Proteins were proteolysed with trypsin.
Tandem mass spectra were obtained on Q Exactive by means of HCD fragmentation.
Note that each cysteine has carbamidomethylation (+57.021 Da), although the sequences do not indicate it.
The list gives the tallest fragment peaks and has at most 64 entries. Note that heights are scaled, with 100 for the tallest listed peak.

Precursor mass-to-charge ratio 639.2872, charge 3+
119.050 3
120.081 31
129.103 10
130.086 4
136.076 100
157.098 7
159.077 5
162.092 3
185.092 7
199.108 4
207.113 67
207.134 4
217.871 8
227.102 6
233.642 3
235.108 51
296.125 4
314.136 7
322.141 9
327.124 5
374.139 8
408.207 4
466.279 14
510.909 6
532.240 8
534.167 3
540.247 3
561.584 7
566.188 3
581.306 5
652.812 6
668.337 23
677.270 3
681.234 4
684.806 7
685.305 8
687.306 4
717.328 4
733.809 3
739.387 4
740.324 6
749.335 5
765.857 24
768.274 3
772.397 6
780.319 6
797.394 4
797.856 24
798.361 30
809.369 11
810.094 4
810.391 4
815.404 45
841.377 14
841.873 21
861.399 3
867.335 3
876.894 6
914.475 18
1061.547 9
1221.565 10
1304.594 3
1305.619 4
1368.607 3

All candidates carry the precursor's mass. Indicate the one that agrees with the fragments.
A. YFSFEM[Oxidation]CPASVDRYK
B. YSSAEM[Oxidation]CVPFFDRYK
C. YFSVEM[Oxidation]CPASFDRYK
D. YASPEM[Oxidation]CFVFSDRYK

Result: D, YASPEM[Oxidation]CFVFSDRYK. b and y ions with a match: 4 for A, 4 for B, 6 for C and 17 for D.

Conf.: very strong
Annotation:
- imm. F, 120.081
- y1-H2O, 129.103
- y1-NH3, 130.086
- imm. Y, 136.076
- internal SP-CO, 157.098
- internal AS, 159.077
- internal SP, 185.092
- internal PE-CO, 199.108
- a2, 207.113
- internal PE, 227.102
- y3²⁺, 233.642
- b2, 235.108
- internal SPE-H2O, 296.125
- internal SPE, 314.136
- b3, 322.141
- internal PEM[Oxidation], 374.139
- y6²⁺, 408.207
- y3, 466.279
- y12³⁺, 532.240
- internal PEM[Oxidation]C, 534.167
- y4, 581.306
- y10-CH4SO²⁺, 652.812
- y5, 668.337
- b6-H2O, 677.270
- internal PEM[Oxidation]CF, 681.234
- y10²⁺, 684.806
- y10²⁺ M+1, 685.305
- y11-CH4SO²⁺, 717.328
- y11-H2O²⁺, 740.324
- y11²⁺, 749.335
- y12-CH4SO²⁺, 765.857
- y6-H2O, 797.394
- y12²⁺, 797.856
- y12²⁺ M+1, 798.361
- y13-CH4SO²⁺, 809.369
- y6, 815.404
- y13²⁺, 841.377
- y13²⁺ M+1, 841.873
- y14²⁺, 876.894
- y7, 914.475
- y8, 1061.547
- y9, 1221.565
- y10, 1368.607